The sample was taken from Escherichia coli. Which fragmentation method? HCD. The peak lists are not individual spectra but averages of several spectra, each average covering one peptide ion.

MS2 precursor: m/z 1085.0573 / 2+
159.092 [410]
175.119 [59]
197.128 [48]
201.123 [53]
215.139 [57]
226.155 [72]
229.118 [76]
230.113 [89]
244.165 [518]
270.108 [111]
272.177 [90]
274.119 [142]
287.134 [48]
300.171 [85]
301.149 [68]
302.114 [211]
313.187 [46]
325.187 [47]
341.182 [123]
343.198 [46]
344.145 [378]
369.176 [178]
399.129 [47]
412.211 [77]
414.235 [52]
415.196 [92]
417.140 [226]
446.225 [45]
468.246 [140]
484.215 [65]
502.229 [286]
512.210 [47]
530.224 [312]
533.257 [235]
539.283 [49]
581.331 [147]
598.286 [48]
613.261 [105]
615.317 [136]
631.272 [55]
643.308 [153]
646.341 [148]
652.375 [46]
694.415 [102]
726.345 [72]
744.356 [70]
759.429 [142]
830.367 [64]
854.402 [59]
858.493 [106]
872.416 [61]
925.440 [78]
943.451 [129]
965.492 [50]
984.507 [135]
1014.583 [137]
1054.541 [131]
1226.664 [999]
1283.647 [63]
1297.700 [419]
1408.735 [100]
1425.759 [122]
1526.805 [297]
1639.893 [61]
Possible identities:
1) LDDWLTQAPDGVVLLSSDPK (very strong)
Modifications: none
Chemical formula: C97H153N23O33
Monoisotopic mass: 2168.1001 Da
Stretches of unproven order: L1-D2, P9-D10, G11-V12, S17-D18, P19-K20
Peak labels:
mz,ion
244.165,y2
446.225,y4
533.257,y5
646.341,y6
759.429,y7
858.493,y8
1014.583,y10
1226.664,y12
1297.700,y13
1425.759,y14
1526.805,y15
1639.893,y16
229.118,b2
344.145,b3
530.224,b4
643.308,b5
744.356,b6
872.416,b7
943.451,b8
226.155,y2-H2O
341.182,y3-H2O
1408.735,y14-NH3
512.210,b4-H2O
726.345,b6-H2O
854.402,b7-H2O
925.440,b8-H2O
201.123,a2
502.229,a4
615.317,a5
197.128,internal-LT-H2O
215.139,internal-LT
230.113,internal-TQ
270.108,internal-PDG
272.177,internal-WL-CO
274.119,internal-DW-CO
300.171,internal-WL
301.149,internal-TQA
302.114,internal-DW
325.187,internal-LTQ-H2O
343.198,internal-LTQ
369.176,internal-PDGV
414.235,internal-LTQA
415.196,internal-DWL
417.140,internal-DDW
468.246,internal-PDGVV
581.331,internal-PDGVVL
159.092,immonium W